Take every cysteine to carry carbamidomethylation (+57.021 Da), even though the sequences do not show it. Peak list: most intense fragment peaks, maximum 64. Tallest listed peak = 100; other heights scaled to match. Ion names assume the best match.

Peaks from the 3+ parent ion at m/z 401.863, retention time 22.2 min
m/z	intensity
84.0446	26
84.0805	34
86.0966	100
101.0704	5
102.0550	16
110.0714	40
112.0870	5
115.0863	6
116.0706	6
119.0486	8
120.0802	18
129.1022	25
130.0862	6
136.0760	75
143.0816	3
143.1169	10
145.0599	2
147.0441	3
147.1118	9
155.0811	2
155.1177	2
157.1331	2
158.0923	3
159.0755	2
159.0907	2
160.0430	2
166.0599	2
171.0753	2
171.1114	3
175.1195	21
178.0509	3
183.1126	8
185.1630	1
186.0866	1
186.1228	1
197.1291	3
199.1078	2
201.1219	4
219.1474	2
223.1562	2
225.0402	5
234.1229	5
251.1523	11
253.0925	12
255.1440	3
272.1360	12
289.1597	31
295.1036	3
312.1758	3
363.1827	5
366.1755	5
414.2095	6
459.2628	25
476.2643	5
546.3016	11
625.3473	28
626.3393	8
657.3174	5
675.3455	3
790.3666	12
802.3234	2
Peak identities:
  175.1195 y1 +R
  289.1597 y2 +N
  459.2628 y4 +GL
  546.3016 y5 +S
  675.3455 y6 +E
  790.3666 y7 +D
  414.2095 b3 +YLH
  802.3234 b7
  158.0923 y1-NH3
  272.1360 y2-NH3
  657.3174 y6-H2O
  143.1169 int(GL-CO)
  145.0599 int(SG)
  171.1114 int(GL)
  253.0925 int(HD)
  366.1755 int(LHD)
  84.0446 immonium E-H2O
  86.0966 immonium L/I
  102.0550 immonium E
  110.0714 immonium H
  112.0870 immonium R-NH3
  136.0760 immonium Y
Matches:
* YLHDESGLNR 99%
Modifications: none
Bonds covered: 7 of 9
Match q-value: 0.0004
Source protein: Septin-2 (Septin2, P42208)
Location: 129-138
Taxon: Mus musculus

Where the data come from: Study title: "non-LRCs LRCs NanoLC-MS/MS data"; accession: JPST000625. The sample is from Mus musculus. The sample: material: neural progenitor cells (CD133+CD24–), lateral ganglionic eminence; genotype: Tet-on H2B-GFP transgenic; treatment: doxycycline pulse at E9.5; time: embryonic day 17.5. The proteins were cleaved with trypsin. Source instrument: Q Exactive.